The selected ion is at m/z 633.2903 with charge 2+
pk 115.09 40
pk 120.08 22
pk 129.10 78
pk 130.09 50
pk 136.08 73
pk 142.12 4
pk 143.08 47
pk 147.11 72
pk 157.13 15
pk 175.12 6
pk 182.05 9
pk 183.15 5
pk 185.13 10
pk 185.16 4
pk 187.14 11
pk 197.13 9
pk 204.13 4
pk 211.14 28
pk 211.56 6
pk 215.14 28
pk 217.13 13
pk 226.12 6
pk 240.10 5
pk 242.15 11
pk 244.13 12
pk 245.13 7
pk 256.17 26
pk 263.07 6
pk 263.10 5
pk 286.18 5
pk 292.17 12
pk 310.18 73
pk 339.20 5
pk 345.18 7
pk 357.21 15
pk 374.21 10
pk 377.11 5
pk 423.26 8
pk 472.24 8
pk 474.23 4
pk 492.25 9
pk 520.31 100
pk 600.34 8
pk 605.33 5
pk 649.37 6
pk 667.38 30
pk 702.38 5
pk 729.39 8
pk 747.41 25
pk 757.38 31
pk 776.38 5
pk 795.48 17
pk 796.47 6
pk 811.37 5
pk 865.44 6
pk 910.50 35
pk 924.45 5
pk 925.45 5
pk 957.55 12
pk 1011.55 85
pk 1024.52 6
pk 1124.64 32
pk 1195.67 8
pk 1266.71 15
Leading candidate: DM(ox)NIDGITADGK [0.90]
Modified residues: oxidation on M2; Formula: C50H84N14O22S; Calculated monoisotopic mass: 1264.5605 Da; Precursor mass error: +4.4 ppm; Backbone bonds with an ion: 5 of 11; Precursor neutral mass: 1264.566 Da; Order not fixed by the main ion series: D1-M2, D5-D10
Explained peaks: 129.10 = y1-H2O; 130.09 = y1-NH3; 147.11 = y1; 204.13 = y2; 263.07 = b2; 377.11 = b3; 776.38 = y8

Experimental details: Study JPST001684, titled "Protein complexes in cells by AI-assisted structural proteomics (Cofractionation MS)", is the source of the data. Taxon: Bacillus subtilis subsp. subtilis str. 168. Sample conditions: strain: 168. The proteins underwent trypsin digestion. Spectrometer: Q Exactive.